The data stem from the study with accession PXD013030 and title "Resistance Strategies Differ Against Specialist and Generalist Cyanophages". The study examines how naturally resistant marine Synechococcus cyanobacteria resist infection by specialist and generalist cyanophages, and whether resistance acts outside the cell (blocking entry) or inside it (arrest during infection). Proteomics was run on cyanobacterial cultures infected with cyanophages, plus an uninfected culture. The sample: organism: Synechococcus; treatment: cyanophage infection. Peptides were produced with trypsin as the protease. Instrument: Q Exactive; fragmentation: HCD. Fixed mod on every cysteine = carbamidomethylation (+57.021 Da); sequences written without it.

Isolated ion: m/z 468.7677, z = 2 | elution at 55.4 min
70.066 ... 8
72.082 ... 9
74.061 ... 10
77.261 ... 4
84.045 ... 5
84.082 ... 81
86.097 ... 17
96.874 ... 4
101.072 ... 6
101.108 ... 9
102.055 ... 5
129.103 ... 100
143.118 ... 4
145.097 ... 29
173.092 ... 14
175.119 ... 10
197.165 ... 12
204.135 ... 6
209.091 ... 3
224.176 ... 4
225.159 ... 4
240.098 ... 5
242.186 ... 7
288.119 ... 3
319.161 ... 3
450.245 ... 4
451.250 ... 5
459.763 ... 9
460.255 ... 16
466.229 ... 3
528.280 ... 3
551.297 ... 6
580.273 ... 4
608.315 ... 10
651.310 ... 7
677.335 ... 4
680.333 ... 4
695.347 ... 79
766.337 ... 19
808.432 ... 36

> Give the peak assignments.
- 175.119: y1
- 450.245: y3
- 551.297: y4
- 608.315: y5
- 695.347: y6
- 808.432: y7
- 242.186: b2
- 677.335: y6-H2O
- 224.176: b2-H2O
- 225.159: b2-NH3
- 101.108: a1
- 459.763: p-H2O²⁺
- 460.255: p-NH3²⁺
- 74.061: immonium T
- 84.045: immonium Q-NH3
- 84.082: immonium K-NH3
- 86.097: immonium L/I
- 101.072: immonium Q

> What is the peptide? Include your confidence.
KLSGTQFR [almost certain, 99%]
Likely co-fragmented peptide: TADANFDGK, 2+, precursor 469.71. Ions: b2 173.092, y2 204.135, b3 288.119, y3 319.161, y4 466.229, y5 580.273, y6 651.310, y7 766.337